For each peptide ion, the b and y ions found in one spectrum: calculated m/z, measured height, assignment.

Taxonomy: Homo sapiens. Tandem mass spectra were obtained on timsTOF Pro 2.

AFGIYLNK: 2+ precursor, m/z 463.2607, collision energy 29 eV
707.409 1.000 = y6
537.303 0.985 = y4
389.218 0.387 = b4
261.156 0.370 = y2
374.240 0.308 = y3
219.113 0.305 = b2
276.134 0.305 = b3
854.477 0.213 = y7
650.387 0.176 = y5

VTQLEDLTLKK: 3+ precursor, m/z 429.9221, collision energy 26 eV
480.292 1.000 = y8++
717.451 0.788 = y6
846.493 0.601 = y7
489.340 0.544 = y4
959.577 0.446 = y8
602.424 0.373 = y5

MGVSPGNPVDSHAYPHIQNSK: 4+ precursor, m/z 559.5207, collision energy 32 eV
698.834 1.000 = y12++
930.953 0.625 = y17++
882.427 0.542 = y16++
986.505 0.507 = y8
348.188 0.455 = y3
476.246 0.432 = y4
493.756 0.401 = y8++
641.320 0.398 = y11++
796.894 0.380 = y14++
375.170 0.375 = b4
529.244 0.363 = b6
853.916 0.360 = y15++
472.222 0.320 = b5
823.442 0.294 = y7
1057.542 0.274 = y9
1281.633 0.236 = y11
839.408 0.213 = b9
706.817 0.190 = b14++
1396.660 0.190 = y12
726.389 0.179 = y6
589.330 0.156 = y5
412.225 0.150 = y7++
974.469 0.075 = y18++
1194.601 0.029 = y10

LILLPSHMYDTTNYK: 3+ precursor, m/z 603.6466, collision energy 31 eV
678.798 1.000 = y11++
791.882 0.814 = y13++
735.340 0.727 = y12++
586.756 0.538 = y9++
904.405 0.466 = y7
848.424 0.458 = y14++
741.341 0.427 = y6
424.219 0.419 = y3
626.314 0.257 = y5
1356.589 0.249 = y11
1172.504 0.213 = y9
1259.536 0.198 = y10

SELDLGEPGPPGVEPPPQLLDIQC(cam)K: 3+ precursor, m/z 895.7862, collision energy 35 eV
654.853 1.000 = y11++
1064.541 0.796 = y20++
971.509 0.652 = y18++
606.326 0.569 = y10++
445.193 0.452 = b4
663.313 0.414 = y5
1437.741 0.414 = y12
615.298 0.410 = b6
719.374 0.379 = y12++
744.341 0.372 = b7
889.481 0.369 = y7
841.394 0.365 = b8
1377.653 0.362 = b14
435.202 0.348 = y3
776.397 0.324 = y6
558.277 0.314 = b5
898.415 0.262 = b9
1308.698 0.034 = y11